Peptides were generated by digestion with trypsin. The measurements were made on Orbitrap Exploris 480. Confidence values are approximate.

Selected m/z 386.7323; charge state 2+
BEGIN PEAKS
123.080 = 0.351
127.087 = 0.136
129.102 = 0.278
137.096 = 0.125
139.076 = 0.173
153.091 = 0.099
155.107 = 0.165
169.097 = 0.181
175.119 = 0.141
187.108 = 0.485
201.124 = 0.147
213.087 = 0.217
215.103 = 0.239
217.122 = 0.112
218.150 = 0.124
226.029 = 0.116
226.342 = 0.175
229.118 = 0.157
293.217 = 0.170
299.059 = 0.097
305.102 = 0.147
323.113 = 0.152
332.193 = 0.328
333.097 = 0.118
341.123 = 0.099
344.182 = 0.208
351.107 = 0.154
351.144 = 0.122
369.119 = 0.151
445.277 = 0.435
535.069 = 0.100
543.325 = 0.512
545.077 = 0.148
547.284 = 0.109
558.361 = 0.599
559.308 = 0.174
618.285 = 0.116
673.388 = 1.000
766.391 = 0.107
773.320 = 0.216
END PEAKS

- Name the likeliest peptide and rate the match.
  VDIINAK
Probability correct: 0.95

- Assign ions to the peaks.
  y(6) = 673.388; y(5) = 558.361; a(2) = 187.108; y(4) = 445.277; y(3) = 332.193; y(1)-H2O = 129.102; b(2) = 215.103; y(2)-NH3 = 201.124; y(2) = 218.150

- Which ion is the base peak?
  The peak at m/z 673.388 belongs to y(6), i.e. the last 6 residues (DIINAK), charge 1+.